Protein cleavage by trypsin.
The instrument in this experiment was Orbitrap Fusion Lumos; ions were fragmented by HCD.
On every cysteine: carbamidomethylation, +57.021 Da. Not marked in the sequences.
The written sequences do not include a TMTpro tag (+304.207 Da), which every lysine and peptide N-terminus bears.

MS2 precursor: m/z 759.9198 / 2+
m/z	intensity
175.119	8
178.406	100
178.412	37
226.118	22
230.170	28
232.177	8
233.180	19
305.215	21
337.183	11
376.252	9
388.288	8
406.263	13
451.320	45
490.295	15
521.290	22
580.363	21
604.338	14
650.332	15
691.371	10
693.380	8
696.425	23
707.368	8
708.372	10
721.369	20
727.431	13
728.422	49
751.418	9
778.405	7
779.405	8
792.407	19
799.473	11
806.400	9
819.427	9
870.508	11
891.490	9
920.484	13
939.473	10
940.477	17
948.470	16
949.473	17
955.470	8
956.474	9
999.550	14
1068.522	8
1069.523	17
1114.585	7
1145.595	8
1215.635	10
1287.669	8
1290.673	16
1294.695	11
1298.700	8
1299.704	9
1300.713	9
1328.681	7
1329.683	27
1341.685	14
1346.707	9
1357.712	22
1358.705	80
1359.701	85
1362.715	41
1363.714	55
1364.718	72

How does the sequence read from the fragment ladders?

Precursor record: m/z 759.9198 | charge 2+ | neutral mass 1517.825 Da.

y series, read from the C-terminus, beginning at water plus a proton (19.018):
y1 451.320: +432.302 = K(+304.21)
y2 580.363: +129.043 = possibly E
y3 727.431: +147.068 = F
What remains between the final y ion and the whole peptide (MH+)? 791.40 = residues not identified by this step

b ions read from the N-terminal end; the starting point is a proton (1.007):
b1 406.263: +405.256 = T with the terminal +304.21
b2 521.290: +115.027 = D
b3 650.332: +129.042 = E
b4 721.369: +71.037 = A
b5 792.407: +71.038 = A
b6 939.473: +147.066 = F
b7 1068.522: +129.049 = possibly E
Between the last b ion and the whole peptide (MH+ - H2O): 432.30 = K(+304.21)

The steps fix TDEAAF[129.049 Da]K, where a mass stands for residues that they leave open.

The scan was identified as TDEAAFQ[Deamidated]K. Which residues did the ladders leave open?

Q[Deamidated] weighs 129.043, for the gap of 129.049.
Peptide mass: 1517.822 Da (calculated).

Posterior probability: 0.99
Ions assigned: 451.320 [y1], 580.363 [y2], 727.431 [y3], 406.263 [b1], 521.290 [b2], 650.332 [b3], 721.369 [b4], 792.407 [b5], 939.473 [b6], 1068.522 [b7], 305.215 [tag ion]